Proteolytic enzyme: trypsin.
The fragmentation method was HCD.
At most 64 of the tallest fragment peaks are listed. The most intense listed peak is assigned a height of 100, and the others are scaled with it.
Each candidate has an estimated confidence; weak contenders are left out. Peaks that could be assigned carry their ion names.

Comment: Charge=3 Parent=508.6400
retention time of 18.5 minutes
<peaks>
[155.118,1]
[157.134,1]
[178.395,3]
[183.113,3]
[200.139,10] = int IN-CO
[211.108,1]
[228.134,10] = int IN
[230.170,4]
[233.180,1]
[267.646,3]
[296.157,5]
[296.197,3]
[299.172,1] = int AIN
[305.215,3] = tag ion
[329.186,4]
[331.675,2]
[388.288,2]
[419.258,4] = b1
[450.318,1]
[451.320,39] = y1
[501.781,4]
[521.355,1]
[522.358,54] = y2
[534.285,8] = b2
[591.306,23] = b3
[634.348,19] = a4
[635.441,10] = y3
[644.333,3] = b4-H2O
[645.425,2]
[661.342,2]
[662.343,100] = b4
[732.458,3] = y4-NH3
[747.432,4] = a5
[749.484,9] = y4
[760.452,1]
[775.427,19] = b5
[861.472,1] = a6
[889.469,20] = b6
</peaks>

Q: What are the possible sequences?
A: [TMTpro]-NDGAINLAK[TMTpro], firm, 99%

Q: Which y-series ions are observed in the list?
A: y1, y2, y3 and y4.

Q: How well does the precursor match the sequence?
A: We calculate m/z 508.6394, so the error is +1.1 ppm.

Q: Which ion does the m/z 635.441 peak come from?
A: The annotation at m/z 635.441 is y3, which stands for the last 3 residues (LAK), charge 1+.